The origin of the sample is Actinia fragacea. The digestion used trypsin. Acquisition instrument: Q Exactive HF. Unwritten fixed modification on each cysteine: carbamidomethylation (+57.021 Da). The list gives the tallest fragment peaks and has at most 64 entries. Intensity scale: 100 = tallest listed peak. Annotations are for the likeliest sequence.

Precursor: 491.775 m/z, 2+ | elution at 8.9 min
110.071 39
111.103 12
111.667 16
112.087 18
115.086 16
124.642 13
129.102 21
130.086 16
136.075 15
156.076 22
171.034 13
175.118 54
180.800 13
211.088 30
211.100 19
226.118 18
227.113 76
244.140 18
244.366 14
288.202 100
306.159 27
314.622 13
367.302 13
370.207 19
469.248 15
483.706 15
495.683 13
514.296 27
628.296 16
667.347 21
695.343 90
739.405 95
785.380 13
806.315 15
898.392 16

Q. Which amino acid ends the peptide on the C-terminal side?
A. Arginine, R.

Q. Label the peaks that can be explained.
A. 175.118 (y1 +R) | 288.202 (y2 +I) | 514.296 (y4 +PE) | 739.405 (y6 +PQ) | 370.207 (y6^2) | 244.140 (b2 +SR) | 469.248 (b4 +PQ) | 695.343 (b6 +PE) | 227.113 (b2-17) | 667.347 (a6) | 226.118 (internal PQ) | 112.087 (Imm-R-17)

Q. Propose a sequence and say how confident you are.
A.
* SRPQPEIR, 0.95

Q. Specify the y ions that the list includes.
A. y1, y2, y4 and y6.

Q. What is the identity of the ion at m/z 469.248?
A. m/z 469.248 corresponds to b4, i.e. the first 4 residues (SRPQ), charge 1+.